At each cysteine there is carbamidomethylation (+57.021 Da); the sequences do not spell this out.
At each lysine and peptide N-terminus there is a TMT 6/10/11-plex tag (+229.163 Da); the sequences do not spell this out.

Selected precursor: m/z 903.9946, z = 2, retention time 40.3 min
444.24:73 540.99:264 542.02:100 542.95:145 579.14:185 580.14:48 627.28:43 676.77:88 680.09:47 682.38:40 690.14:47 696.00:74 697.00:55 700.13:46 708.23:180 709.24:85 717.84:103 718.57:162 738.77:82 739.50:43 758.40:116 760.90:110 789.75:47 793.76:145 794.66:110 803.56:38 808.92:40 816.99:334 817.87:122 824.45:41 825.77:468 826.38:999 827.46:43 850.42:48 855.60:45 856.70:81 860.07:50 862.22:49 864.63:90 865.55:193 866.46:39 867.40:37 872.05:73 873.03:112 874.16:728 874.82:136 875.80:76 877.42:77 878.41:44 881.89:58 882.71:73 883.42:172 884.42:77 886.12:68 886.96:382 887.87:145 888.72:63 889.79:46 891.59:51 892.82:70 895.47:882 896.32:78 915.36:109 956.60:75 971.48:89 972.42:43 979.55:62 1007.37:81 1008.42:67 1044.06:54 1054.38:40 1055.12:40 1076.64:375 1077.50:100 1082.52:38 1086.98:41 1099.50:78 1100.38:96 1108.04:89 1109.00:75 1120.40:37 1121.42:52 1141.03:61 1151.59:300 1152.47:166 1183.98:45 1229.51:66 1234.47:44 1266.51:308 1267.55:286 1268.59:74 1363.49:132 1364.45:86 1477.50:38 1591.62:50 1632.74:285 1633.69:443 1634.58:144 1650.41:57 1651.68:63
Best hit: GYEEWLLNEIRR 0.98
Chemical formula: C79[13C]4H128N21[15N]O23
Monoisotopic mass: 1805.9627 Da
Precursor mass error: +6.6 ppm
Ion assignments:
y3 444.24
y8 1099.50
y11++ 760.90
b3 579.14
b4 708.23
b6 1007.37
b7 1120.40
b8 1234.47
b9 1363.49
b11 1632.74
b11++ 816.99
y8-NH3 1082.52
b4-H2O 690.14
a4 680.09
b3 isotope 580.14
b4 isotope 709.24
b9 isotope 1364.45

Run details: The specimen is from Homo sapiens. Urea lysis, in-solution tryptic digestion, SepPAK cleanup, TMT10plex labelling, trimodal mixed-mode fractionation into 32 fractions; DDA multi-notch MS3 on Orbitrap Fusion Lumos, 1 h gradient per fraction. Digestion was done with trypsin. The instrument in this experiment was Orbitrap Fusion Lumos; ions were fragmented by CID. Fragment tolerance: 0.5 m/z.